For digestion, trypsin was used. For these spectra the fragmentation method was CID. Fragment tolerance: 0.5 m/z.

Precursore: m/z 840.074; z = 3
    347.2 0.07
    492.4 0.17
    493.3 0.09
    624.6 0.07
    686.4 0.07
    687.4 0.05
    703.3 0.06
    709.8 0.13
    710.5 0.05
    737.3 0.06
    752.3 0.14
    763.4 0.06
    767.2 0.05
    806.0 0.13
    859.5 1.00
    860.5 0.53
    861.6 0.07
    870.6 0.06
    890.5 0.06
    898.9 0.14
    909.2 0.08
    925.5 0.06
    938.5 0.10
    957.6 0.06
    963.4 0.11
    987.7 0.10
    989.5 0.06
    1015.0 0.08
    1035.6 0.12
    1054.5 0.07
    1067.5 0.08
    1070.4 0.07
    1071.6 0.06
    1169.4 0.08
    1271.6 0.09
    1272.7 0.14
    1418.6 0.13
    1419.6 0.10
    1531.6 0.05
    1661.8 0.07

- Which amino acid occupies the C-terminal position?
  Lysine [K].

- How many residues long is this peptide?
  23 residues.

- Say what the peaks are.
  y(8): 859.5
y(8) M+1: 860.5
b(5): 492.4
y(16)^2+: 898.9
b(13)^2+: 709.8
y(14)^2+: 806.0
b(13): 1418.6
y(17)^2+: 963.4
b(13) M+1: 1419.6
y(9): 987.7
b(12): 1271.6
y(3): 347.2
y(11)^2+: 624.6
b(10): 1071.6
b(14): 1531.6

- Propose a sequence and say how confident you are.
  {"SSGFITEGEYEAM(ox)LQPLNSTSIK": "99%"}

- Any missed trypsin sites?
  The peptide contains none.

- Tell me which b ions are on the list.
  b5, b10, b12, b13 and b14.

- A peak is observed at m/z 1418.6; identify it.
  The identity of the m/z 1418.6 peak is b(13): the first 13 residues (SSGFITEGEYEAM), charge 1+.